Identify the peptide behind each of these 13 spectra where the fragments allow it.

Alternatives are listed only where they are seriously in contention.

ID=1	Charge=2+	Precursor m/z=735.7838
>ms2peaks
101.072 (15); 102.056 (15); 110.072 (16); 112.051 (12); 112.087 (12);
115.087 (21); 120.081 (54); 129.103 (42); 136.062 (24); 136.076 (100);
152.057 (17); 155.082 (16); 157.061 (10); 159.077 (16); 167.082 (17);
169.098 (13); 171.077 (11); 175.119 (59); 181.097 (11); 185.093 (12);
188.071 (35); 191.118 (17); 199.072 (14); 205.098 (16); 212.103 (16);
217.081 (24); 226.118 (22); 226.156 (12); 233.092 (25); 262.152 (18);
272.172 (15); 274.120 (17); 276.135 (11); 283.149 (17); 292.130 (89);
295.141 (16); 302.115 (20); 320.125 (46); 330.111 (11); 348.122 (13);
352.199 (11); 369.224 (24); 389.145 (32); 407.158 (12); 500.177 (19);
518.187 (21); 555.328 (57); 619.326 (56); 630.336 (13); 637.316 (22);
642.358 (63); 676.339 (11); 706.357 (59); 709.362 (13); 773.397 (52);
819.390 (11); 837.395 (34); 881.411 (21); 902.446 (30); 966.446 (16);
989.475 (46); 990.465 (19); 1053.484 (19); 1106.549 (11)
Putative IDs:
1. SS[Phospho]YSEMSPLM[Oxidation]SR - weak
2. S[Phospho]SYSEMSPLM[Oxidation]SR - very weak
Localization is not certain.
Observed mass: 1469.553 Da
Peak assignments, assuming the first:
ion	m/z
imm(E)	102.056
imm(R-NH3)	112.087
imm(Y)	136.076
b2-H3PO4	157.061
y1	175.119
y2	262.152
b3-H3PO4	320.125
SEM-H2O internal	330.111
SEM internal	348.122
b4-H3PO4	407.158
y5-CH4SO	555.328
y5	619.326
y6-CH4SO	642.358
y6	706.357
y7-CH4SO	773.397
y7-H2O	819.390
y7	837.395
y8-CH4SO	902.446
y8	966.446
y9-CH4SO	989.475
y9-CH4SO iso1	990.465

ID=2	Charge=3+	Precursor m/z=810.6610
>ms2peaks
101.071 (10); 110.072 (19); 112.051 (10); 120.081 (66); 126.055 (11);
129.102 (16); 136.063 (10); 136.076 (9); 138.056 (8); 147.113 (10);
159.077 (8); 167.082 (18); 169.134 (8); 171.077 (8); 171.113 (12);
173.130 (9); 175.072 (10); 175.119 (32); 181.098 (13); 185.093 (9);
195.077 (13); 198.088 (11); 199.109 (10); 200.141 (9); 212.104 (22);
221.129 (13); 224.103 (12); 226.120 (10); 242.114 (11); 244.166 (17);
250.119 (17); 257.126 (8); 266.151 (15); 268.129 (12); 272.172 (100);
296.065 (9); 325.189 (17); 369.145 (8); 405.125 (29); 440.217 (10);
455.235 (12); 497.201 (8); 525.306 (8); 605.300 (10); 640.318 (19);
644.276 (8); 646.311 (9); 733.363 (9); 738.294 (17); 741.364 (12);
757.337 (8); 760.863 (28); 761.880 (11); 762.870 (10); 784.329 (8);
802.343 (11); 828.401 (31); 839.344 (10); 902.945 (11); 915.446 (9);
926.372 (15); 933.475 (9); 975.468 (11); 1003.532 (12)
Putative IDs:
1. GAS[Phospho]PSDFGTPTSATFSTGQNS[Phospho]PR - moderate
2. GASPSDFGT[Phospho]PTSATFSTGQNS[Phospho]PR - very weak
3. GASPSDFGTPTS[Phospho]ATFSTGQNS[Phospho]PR - very weak
Localization is not certain.
Observed mass: 2428.961 Da
Peak assignments, assuming the first:
ion	m/z
a2	101.071
imm(F)	120.081
GT internal	159.077
PS-H2O internal	167.082
TP-CO internal	171.113
y1	175.119
TP-H2O internal	181.098
PS internal	185.093
b3-H3PO4	198.088
TP internal	199.109
y2	272.172
b3	296.065
y4-H3PO4	455.235
b6-H3PO4	497.201
PTSATF internal	605.300
y6-H3PO4	640.318
y6	738.294
y7-H3PO4	741.364
b9-H3PO4	802.343
y8-H3PO4	828.401
y7	839.344
y8	926.372
y9-H3PO4	975.468

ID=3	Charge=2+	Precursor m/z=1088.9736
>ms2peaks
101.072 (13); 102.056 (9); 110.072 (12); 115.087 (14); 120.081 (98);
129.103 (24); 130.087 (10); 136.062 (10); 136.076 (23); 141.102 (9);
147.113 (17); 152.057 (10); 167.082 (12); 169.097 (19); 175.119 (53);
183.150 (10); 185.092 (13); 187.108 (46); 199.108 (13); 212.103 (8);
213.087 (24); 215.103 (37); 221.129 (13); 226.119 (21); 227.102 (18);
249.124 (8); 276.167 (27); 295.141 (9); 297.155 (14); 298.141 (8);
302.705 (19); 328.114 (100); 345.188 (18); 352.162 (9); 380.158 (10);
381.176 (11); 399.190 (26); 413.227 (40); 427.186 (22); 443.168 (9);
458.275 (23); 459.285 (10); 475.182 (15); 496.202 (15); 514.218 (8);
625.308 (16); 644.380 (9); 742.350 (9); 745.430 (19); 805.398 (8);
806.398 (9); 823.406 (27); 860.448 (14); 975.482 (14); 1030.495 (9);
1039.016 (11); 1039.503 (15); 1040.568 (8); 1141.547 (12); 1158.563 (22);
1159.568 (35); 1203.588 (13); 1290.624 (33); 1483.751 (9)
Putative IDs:
1. DVFPDDVSIDDDTSVIS[Phospho]TR at M+1 - strong
2. DVFPDDVSIDDDTSVIST[Phospho]R at M+1 - very weak
Localization is not certain.
Observed mass: 2175.933 Da (M+1 peak)
Peak assignments, assuming the first:
ion	m/z
imm(F)	120.081
y1	175.119
a2	187.108
b2	215.103
y2	276.167
PDD internal	328.114
y3-H3PO4	345.188
VIS[Phospho] internal	380.158
PDDV internal	427.186
y3	443.168
y4-H3PO4	458.275
y4-H3PO4 iso1	459.285
FPDD internal	475.182
PDDVS internal	514.218
y6-H3PO4	644.380
y6	742.350
y8-H3PO4	860.448
y9-H3PO4	975.482
y11-H3PO4	1203.588
y12-H3PO4	1290.624

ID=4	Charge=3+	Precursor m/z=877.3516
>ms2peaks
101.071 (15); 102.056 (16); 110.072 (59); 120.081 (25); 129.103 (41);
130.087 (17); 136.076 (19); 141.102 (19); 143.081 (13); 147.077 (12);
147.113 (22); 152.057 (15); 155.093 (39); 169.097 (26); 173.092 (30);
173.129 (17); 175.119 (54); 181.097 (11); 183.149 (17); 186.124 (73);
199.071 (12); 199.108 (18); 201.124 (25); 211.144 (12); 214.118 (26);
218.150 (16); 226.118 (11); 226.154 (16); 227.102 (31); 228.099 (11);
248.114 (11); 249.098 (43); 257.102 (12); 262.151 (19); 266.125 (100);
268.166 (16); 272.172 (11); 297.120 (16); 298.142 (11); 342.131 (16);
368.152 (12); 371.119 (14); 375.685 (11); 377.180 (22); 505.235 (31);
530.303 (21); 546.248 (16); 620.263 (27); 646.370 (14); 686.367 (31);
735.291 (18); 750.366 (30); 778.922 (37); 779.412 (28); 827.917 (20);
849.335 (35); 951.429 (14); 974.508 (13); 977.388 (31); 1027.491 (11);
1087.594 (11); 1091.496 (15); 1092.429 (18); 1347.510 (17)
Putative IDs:
1. HQPLGLS[Phospho]TASIGS[Phospho]EDGANDDQSDR - weak
2. HQPLGLST[Phospho]ASIGS[Phospho]EDGANDDQSDR - very weak
3. HQPLGLSTAS[Phospho]IGS[Phospho]EDGANDDQSDR - very weak
Localization is not certain.
Observed mass: 2629.033 Da
Peak assignments, assuming the first:
ion	m/z
imm(Q)	101.071
imm(E)	102.056
imm(H)	110.072
y1	175.119
b2-H2O	248.114
b2-NH3	249.098
b2	266.125
PLG internal	268.166
y6++	368.152
y3	377.180
y4	505.235
y5	620.263
b6	646.370
y6	735.291
y7	849.335
b10-H3PO4	974.508
y9	977.388
b11-H3PO4	1087.594
y10	1092.429
y13-H3PO4	1347.510

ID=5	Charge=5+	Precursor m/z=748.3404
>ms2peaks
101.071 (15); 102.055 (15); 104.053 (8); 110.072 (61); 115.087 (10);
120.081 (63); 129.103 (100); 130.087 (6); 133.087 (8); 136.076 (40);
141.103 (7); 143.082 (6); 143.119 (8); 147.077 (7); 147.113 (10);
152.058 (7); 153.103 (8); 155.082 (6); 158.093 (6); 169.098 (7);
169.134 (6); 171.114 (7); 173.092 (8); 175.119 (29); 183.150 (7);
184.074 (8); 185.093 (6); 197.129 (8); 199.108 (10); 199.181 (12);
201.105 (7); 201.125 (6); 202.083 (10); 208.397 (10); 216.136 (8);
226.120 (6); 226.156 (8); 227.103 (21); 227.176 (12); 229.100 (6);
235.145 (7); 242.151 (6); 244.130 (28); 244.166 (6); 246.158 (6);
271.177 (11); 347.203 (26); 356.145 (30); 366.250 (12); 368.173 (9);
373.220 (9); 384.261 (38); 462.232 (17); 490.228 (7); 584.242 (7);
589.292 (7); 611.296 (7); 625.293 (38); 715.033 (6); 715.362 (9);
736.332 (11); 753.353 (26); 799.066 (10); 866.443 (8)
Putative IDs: no peptide assigned
Observed mass: 3736.666 Da

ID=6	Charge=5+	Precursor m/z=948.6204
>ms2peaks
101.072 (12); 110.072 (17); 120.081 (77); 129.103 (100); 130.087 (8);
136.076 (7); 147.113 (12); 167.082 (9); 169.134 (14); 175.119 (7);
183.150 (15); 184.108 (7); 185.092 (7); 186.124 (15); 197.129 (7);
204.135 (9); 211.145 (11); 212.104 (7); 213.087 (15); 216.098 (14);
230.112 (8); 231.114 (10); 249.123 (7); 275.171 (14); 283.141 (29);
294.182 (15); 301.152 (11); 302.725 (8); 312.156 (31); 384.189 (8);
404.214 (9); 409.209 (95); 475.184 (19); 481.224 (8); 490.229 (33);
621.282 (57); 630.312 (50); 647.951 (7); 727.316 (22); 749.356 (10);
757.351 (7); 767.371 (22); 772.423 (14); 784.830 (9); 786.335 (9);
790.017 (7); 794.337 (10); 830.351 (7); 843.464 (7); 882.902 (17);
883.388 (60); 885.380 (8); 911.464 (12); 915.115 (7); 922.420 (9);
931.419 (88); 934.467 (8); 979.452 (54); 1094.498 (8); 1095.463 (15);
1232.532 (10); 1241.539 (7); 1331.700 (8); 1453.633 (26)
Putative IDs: unidentified
Observed mass: 4738.066 Da

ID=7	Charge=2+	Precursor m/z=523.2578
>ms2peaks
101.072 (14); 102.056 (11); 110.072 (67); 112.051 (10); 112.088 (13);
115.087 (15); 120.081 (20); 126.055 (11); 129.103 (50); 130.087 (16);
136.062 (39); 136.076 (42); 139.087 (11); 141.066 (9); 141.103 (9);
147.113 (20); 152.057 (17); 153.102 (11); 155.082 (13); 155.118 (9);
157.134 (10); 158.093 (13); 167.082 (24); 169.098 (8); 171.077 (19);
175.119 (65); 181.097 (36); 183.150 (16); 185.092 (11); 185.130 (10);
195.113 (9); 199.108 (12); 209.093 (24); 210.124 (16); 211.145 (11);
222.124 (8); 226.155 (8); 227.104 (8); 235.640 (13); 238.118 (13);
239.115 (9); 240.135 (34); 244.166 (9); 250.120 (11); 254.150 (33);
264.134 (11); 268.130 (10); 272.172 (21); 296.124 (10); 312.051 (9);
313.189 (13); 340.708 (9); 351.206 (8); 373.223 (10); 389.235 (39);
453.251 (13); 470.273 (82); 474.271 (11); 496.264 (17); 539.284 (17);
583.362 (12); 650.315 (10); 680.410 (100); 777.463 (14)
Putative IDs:
1. ST[Phospho]PPLPPTR - moderate
2. S[Phospho]TPPLPPTR - very weak
Localization is not certain.
Observed mass: 1044.501 Da
Peak assignments, assuming the first:
ion	m/z
imm(R-NH3)	112.088
y1-NH3	158.093
b2-H3PO4	171.077
y1	175.119
y4++	235.640
b3-H3PO4	268.130
y6++	340.708
y3	373.223
y7++	389.235
y4-NH3	453.251
y4	470.273
precursor-H3PO4++	474.271
y5	583.362
y6	680.410
y7	777.463

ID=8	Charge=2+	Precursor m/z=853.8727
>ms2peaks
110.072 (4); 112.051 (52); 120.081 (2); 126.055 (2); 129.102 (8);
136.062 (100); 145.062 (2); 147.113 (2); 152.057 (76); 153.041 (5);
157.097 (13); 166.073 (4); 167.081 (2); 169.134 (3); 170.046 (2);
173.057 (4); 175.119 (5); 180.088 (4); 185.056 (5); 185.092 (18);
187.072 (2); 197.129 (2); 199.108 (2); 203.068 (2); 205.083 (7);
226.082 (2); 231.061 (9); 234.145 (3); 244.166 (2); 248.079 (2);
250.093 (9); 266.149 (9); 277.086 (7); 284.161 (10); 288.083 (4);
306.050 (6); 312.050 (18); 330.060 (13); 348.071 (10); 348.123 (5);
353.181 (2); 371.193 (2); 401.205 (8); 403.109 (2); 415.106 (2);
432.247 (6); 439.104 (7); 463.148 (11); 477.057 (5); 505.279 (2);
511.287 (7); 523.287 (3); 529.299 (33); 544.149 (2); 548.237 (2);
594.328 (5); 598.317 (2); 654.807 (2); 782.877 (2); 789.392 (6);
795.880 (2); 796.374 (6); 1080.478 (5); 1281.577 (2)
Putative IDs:
1. SPVSSSGGHNTS[Phospho]PPTSK - strong
2. SPVSSSGGHNT[Phospho]SPPTSK - very weak
Localization is not certain.
Mass error: -0.0 ppm | Observed mass: 1705.731 Da
Peak assignments, assuming the first:
ion	m/z
imm(H)	110.072
y1-H2O	129.102
y1	147.113
a2	157.097
b2-H2O	167.081
b2	185.092
y2	234.145
b3-H2O	266.149
b3	284.161
b4-H2O	353.181
b4	371.193
y4	432.247
y5-H2O	511.287
y5	529.299
y6-H3PO4	598.317
b12-H3PO4	1080.478

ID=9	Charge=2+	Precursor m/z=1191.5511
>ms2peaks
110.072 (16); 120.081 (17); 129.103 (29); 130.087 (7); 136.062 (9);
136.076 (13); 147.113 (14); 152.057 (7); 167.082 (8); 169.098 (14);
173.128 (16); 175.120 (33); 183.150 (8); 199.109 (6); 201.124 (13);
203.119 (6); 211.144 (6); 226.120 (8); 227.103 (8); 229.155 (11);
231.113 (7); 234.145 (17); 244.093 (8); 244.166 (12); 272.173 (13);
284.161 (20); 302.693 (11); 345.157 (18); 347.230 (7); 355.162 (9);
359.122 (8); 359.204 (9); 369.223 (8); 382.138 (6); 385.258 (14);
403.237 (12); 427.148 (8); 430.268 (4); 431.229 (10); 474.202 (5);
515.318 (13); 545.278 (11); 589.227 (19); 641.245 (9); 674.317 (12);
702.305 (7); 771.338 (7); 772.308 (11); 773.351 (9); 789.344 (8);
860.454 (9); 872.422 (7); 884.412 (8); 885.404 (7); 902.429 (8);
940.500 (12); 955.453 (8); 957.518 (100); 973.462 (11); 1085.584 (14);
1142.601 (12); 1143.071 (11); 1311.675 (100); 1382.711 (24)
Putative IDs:
1. TVT[Phospho]FNEDLAPEQPPSGSFPIR - strong
2. T[Phospho]VTFNEDLAPEQPPSGSFPIR - very weak
Localization is not certain.
Mass error: -2.7 ppm | Observed mass: 2381.088 Da
Peak assignments, assuming the first:
ion	m/z
imm(F)	120.081
AP internal	169.098
a2	173.128
y1	175.120
PI-CO internal	183.150
PE-CO internal	199.109
b2	201.124
PI internal	211.144
QP internal	226.120
PE internal	227.103
NE internal	244.093
b3-H3PO4	284.161
PEQ internal	355.162
NED internal	359.122
b3	382.138
y3	385.258
b4-H3PO4	431.229
b5-H3PO4	545.278
b6-H3PO4	674.317
b7-H3PO4	789.344
b8-H3PO4	902.429
y9-NH3	940.500
y9	957.518
b9-H3PO4	973.462
y10	1085.584
y12	1311.675
y13	1382.711

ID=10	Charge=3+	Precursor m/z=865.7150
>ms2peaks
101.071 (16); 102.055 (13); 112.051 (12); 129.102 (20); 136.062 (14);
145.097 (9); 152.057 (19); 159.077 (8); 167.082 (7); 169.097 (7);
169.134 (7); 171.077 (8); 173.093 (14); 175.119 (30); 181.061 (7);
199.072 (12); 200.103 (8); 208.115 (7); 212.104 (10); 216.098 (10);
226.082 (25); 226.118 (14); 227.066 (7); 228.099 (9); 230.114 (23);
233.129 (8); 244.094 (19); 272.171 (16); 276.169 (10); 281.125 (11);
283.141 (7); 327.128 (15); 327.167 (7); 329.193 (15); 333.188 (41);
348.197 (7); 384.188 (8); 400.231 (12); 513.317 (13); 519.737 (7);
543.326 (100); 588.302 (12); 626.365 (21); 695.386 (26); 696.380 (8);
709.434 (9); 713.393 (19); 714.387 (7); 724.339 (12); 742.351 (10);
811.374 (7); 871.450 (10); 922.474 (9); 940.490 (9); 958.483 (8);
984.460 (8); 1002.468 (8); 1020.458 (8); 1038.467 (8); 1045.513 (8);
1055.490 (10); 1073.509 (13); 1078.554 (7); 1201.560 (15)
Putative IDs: unidentified
Observed mass: 2594.123 Da

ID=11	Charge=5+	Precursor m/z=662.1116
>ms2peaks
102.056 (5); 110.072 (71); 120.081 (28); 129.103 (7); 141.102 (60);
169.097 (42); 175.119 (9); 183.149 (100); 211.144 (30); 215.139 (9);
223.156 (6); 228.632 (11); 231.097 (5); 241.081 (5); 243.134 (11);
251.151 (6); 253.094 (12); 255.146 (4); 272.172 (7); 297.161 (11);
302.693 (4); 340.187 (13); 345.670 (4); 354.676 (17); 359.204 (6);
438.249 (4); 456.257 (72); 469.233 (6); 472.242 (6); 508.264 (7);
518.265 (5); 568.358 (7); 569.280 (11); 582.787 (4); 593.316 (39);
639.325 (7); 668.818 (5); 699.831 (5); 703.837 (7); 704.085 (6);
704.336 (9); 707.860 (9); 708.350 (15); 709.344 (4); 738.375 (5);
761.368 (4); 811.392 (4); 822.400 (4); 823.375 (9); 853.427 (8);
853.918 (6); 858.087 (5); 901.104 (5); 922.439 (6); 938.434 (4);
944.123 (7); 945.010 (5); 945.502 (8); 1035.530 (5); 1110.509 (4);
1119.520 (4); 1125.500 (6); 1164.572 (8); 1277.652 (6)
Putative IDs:
1. PAPIEEGSNT[Phospho]PGRQSPGHHIELVDDHPSPR - weak
2. PAPIEEGSNTPGRQS[Phospho]PGHHIELVDDHPSPR - weak
3. PAPIEEGS[Phospho]NTPGRQSPGHHIELVDDHPSPR - very weak
Localization is not certain.
Observed mass: 3305.522 Da
Peak assignments, assuming the first:
ion	m/z
imm(E)	102.056
imm(H)	110.072
a2	141.102
b2	169.097
y1	175.119
PI-CO internal	183.149
PI internal	211.144
IE-CO internal	215.139
HI-CO internal	223.156
y4++	228.632
IE internal	243.134
HI internal	251.151
DH internal	253.094
y2-NH3	255.146
y2	272.172
y5++	297.161
PIE internal	340.187
y6-H2O++	345.670
y6++	354.676
y3	359.204
y4-H2O	438.249
y4	456.257
PIEE internal	469.233
y12+++	472.242
y9++	518.265
y15+++	569.280
y10++	582.787
y5	593.316
y11++	639.325
y12++	707.860
y6	708.350
y6 iso1	709.344
y7	823.375
y15++	853.427
y15++ iso1	853.918
y8	922.439
y9	1035.530
y10	1164.572
y11	1277.652

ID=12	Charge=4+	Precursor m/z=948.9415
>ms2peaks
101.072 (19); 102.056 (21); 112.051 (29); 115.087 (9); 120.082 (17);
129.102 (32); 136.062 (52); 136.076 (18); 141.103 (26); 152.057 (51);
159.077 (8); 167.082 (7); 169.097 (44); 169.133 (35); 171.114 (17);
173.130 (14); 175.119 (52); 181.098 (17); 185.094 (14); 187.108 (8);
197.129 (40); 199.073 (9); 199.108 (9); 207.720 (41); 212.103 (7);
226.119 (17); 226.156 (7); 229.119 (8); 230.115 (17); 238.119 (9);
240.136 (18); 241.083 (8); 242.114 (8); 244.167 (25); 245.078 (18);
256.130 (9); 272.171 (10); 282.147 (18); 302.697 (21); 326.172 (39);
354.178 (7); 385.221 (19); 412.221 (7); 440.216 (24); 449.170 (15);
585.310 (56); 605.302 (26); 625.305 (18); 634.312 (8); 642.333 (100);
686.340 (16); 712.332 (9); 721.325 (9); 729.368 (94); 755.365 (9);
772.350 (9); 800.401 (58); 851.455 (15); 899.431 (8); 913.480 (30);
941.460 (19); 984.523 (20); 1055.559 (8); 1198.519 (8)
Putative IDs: unidentified
Observed mass: 3791.737 Da

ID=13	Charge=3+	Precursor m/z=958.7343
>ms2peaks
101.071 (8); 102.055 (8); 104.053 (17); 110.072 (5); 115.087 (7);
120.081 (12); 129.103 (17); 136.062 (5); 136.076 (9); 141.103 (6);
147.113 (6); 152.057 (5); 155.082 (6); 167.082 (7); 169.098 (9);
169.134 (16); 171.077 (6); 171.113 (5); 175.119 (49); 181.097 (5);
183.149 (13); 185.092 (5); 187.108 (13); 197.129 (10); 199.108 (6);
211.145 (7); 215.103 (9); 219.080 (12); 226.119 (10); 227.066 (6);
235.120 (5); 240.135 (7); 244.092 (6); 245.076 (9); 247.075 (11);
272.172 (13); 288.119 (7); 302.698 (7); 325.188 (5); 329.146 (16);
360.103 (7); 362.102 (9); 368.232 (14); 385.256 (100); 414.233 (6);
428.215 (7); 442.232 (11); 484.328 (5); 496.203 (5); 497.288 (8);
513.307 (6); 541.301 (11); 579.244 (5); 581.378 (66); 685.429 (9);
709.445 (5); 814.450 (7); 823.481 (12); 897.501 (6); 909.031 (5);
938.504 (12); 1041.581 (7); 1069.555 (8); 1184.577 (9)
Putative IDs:
1. VPTSGVTFS[Phospho]DEDEDMDMDNQPVPIR - weak
2. VPTSGVT[Phospho]FSDEDEDMDMDNQPVPIR - very weak
Localization is not certain.
Observed mass: 2873.181 Da
Peak assignments, assuming the first:
ion	m/z
imm(Q)	101.071
imm(E)	102.055
imm(M)	104.053
imm(F)	120.081
a2	169.134
PT-CO internal	171.113
y1	175.119
PT-H2O internal	181.097
PI-CO internal	183.149
b2	197.129
PT internal	199.108
PI internal	211.145
DM-CO internal	219.080
QP internal	226.119
DE-H2O internal	227.066
DE internal	245.076
DM internal	247.075
QPV internal	325.188
DED internal	360.103
DMD internal	362.102
y3-NH3	368.232
y3	385.256
a5	414.233
b5	442.232
y4	484.328
a6	513.307
b6	541.301
y5	581.378
y6	709.445
y7	823.481
y8	938.504
y9	1069.555
y10	1184.577

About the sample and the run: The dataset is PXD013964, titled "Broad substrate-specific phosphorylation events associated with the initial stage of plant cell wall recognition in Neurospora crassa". The sample material stems from Neurospora crassa. Recorded on Q Exactive.